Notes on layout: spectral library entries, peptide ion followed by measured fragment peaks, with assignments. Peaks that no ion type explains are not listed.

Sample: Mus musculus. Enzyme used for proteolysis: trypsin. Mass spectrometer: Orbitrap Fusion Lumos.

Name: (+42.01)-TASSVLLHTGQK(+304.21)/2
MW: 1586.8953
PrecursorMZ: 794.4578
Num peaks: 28
110.072 52 immonium H
197.093 32 b2-H2O+
215.103 6 b2+
223.157 4 internal-LH-CO
239.115 12 internal-HT
251.151 14 internal-LH
274.142 7 a3+
284.126 19 b3-H2O+
300.194 3 internal-SVL
302.136 14 b3+
305.215 10 cleaved tag
364.236 5 internal-LLH
371.158 79 b4-H2O+
389.167 13 b4+
451.323 30 y1+
470.227 100 b5-H2O+
488.238 29 b5+
562.357 4 y2-NH3+
579.384 8 y2+
601.321 28 b6+
636.403 57 y3+
714.408 4 b7+
737.451 68 y4+
851.469 6 b8+
856.496 11 y5-H2O+
874.509 44 y5+
987.595 19 y6+
1100.685 7 y7+
Reliability: 0.99